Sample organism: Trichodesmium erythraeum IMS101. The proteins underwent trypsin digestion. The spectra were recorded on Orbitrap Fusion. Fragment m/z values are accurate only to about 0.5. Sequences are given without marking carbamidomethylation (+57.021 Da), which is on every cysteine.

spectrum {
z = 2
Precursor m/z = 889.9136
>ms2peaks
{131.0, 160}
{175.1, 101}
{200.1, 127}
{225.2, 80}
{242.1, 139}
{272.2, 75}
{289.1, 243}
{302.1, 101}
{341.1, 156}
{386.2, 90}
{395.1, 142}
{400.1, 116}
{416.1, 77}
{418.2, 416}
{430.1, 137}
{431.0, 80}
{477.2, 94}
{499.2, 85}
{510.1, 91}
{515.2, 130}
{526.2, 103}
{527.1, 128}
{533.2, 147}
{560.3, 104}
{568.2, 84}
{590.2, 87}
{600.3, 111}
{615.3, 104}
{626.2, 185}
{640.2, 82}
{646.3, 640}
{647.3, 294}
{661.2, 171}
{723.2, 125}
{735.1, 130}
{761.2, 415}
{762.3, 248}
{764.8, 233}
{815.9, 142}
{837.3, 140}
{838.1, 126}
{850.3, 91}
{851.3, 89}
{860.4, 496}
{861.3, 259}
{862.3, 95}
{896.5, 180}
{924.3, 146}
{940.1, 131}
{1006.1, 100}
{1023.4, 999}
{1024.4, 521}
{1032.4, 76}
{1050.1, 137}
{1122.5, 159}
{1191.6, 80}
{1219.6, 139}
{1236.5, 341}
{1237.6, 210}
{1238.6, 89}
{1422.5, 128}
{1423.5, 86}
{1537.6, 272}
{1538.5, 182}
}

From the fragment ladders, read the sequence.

The 2+ precursor at m/z 889.9136 corresponds to a neutral mass of 1777.813 Da.

Take water plus a proton (19.018) as the start and read the y series from the C-terminus:
y1 175.1: +156.1 = R
y2 289.1: +114.0 = N
y3 418.2: +129.1 = E
y4 533.2: +115.0 = D
y5 646.3: +113.1 = L/I
y6 761.2: +114.9 = D
y7 860.4: +99.2 = V
y8 1023.4: +163.0 = Y
y9 1122.5: +99.1 = V
y10 1236.5: +114.0 = N
y? 1422.5: +186.0 = a gap that may be W, or A + D, or E + G, or S + V (this step gives no order)
y? 1537.6: +115.1 = D
Intact peptide (MH+) less the final y ion: 241.2 = a gap that may be K/Q + L/I (this step gives no order)

Together the steps give (241.2 Da)D(186.0 Da)NVYVDLDENR, with each open stretch written as its mass. Any L could be I.

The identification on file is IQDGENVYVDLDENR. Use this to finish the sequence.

241.2 = IQ (calculated 241.143)
186.0 = GE (calculated 186.064)
Total: 1777.812 Da calculated, 1777.813 Da from the precursor.

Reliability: confident, 99%
Matched peaks:
175.1	y1
289.1	y2
418.2	y3
533.2	y4
646.3	y5
761.2	y6
860.4	y7
1023.4	y8
1122.5	y9
1236.5	y10
1422.5	y12
1537.6	y13
242.1	b2
272.2	y2-NH3
400.1	y3-H2O
225.2	b2-NH3
526.2	b5-NH3
640.2	b6-NH3
386.2	a4
515.2	a5 or y4-H2O
647.3	y5 isotope
762.3	y6 isotope
861.3	y7 isotope
1024.4	y8 isotope
1237.6	y10 isotope
1423.5	y12 isotope
1538.5	y13 isotope